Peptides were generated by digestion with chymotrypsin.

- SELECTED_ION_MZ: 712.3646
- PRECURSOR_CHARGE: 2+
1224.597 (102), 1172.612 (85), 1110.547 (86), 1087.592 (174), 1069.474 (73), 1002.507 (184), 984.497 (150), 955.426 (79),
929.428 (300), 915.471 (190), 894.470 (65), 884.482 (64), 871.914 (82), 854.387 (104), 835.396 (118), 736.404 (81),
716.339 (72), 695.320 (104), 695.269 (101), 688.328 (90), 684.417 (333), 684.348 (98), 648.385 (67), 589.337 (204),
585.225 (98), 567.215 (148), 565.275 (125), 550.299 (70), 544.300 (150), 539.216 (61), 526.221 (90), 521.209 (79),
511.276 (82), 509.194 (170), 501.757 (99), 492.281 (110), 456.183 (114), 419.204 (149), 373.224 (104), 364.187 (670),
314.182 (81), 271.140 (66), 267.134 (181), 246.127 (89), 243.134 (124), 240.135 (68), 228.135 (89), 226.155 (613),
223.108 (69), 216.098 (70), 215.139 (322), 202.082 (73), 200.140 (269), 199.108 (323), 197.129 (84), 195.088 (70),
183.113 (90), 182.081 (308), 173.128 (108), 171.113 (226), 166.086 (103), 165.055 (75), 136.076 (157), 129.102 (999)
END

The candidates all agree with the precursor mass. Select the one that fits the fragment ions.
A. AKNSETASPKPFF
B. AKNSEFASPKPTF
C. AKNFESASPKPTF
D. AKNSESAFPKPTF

D fits best. Matched b and y ion counts: 6 for A, 11 for B, 10 for C and 13 for D.

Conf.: 0.99
Fragment ions: 166.09: y(1), 267.13: y(2), 364.19: y(3), 492.28: y(4), 589.34: y(5), 736.40: y(6), 894.47: y(8), 1110.55: y(10), 1224.60: y(11), 200.14: b(2), 314.18: b(3), 688.33: b(7), 835.40: b(8), 183.11: b(2)-NH3, 373.22: internal-FPK